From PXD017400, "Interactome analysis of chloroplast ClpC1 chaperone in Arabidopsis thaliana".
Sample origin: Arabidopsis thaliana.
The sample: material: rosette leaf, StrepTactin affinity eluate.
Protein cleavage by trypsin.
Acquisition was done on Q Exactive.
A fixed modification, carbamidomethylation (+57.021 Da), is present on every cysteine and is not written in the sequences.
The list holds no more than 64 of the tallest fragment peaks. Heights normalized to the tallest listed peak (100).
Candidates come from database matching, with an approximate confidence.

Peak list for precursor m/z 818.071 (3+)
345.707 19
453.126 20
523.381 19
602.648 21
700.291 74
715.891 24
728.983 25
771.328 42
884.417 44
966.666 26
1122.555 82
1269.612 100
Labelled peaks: y5 (700.291), y6 (771.328), y7 (884.417), b12 (1269.612)
Top hit: IPVPFSPPDGDFWLLAGDW(+31.99)YK (35%); or other (65%)